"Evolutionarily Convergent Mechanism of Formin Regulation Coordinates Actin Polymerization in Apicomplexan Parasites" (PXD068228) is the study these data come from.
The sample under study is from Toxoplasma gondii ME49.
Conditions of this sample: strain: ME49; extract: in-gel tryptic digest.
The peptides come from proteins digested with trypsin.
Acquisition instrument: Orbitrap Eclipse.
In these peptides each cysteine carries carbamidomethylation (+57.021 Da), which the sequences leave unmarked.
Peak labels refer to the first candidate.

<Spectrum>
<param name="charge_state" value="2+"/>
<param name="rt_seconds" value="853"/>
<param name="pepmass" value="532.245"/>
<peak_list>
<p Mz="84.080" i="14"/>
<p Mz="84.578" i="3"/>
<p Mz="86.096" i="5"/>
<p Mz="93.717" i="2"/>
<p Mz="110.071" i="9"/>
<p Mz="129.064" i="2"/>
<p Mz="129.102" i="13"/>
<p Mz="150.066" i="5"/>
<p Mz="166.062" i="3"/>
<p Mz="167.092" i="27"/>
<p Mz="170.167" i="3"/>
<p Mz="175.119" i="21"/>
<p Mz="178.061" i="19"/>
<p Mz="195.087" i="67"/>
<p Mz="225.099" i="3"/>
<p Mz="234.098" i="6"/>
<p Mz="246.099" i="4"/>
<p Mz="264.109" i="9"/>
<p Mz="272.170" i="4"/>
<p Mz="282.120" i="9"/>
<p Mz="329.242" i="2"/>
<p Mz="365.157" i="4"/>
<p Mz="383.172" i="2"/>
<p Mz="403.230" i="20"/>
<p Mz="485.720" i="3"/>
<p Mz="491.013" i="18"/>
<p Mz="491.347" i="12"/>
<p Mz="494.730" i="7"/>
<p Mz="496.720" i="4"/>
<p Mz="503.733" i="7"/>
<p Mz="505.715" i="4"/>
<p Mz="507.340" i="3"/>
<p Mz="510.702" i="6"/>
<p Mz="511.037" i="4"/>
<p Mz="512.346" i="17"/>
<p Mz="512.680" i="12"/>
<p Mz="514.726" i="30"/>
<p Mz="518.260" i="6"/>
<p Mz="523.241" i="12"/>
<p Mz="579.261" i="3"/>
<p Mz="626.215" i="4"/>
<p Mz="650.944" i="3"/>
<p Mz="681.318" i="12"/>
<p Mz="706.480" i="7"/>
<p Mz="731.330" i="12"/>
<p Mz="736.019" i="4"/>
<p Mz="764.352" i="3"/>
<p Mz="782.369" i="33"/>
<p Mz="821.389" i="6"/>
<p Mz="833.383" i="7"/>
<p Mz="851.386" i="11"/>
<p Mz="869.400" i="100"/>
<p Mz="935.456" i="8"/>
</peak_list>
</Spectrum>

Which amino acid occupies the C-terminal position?
Arginine (R)

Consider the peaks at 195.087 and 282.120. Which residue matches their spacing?
The match is serine (S): gap 87.033, residue mass 87.032.

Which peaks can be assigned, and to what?
175.119 y1
403.230 y3
518.260 y4
681.318 y5
782.369 y6
869.400 y7
503.733 y8²⁺
195.087 b2
282.120 b3
383.172 b4
764.352 y6-H2O
851.386 y7-H2O
494.730 y8-H2O²⁺
264.109 b3-H2O
365.157 b4-H2O
167.092 a2
523.241 p-H2O²⁺
225.099 int HS
86.096 L/I immonium
110.071 H immonium

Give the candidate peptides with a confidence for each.
GHSTYDIDR 99%

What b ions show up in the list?
b2, b3 and b4.

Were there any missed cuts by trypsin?
Count: 0.